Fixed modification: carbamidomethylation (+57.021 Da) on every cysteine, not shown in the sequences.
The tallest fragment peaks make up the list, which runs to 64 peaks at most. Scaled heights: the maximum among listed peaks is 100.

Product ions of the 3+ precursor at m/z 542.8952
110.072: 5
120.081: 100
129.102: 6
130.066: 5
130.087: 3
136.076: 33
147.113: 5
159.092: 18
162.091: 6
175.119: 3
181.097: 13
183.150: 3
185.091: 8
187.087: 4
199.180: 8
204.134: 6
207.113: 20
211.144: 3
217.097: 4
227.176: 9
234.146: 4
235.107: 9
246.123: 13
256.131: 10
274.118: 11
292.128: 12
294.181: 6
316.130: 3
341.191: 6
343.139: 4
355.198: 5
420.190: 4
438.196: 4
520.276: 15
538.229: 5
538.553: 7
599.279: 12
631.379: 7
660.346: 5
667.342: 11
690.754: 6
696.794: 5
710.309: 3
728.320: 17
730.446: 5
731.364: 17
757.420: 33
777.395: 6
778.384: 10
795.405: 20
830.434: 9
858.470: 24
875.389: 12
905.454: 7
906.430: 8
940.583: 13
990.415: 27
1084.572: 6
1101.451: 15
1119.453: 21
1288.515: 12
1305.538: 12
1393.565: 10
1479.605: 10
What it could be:
  FSSWEDFEEEHGK - 0.99
Mods: none | Chemical formula: C73H95N17O26 | Calculated mass: 1625.6634 Da | Mass error: +0.2 ppm | Share of listed intensity explained: 50% | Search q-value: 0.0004 | Protein match: Chromodomain-helicase-DNA-binding protein 1 (CHD1, O14646) | Protein positions: 665-677
Peak assignments:
| m/z | ion |
|---|---|
| 147.113 | y1 |
| 204.134 | y2 |
| 341.191 | y3 |
| 599.279 | y5 |
| 728.320 | y6 |
| 875.389 | y7 |
| 438.196 | y7 2+ |
| 990.415 | y8 |
| 1119.453 | y9 |
| 1305.538 | y10 |
| 696.794 | y11 2+ |
| 1479.605 | y12 |
| 235.107 | b2 |
| 129.102 | y1-H2O |
| 130.087 | y1-NH3 |
| 710.309 | y6-H2O |
| 1101.451 | y9-H2O |
| 1288.515 | y10-NH3 |
| 217.097 | b2-H2O |
| 207.113 | a2 |
| 246.123 | internal SW-CO |
| 274.118 | internal SW |
| 316.130 | internal WE |
| 110.072 | H immonium |
| 120.081 | F immonium |
| 159.092 | W immonium |

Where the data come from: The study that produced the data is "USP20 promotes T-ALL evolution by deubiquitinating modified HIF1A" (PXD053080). organism=Homo sapiens. Recorded for this sample: material: cell lysate immunoprecipitate; genotype: USP20-Flag overexpression; treatment: anti-Flag (USP20-Flag) pull-down. Enzyme used for proteolysis: trypsin. The instrument in this experiment was Orbitrap Exploris 480. Fragments with a clear isotope pattern were recalculated as singly charged ions.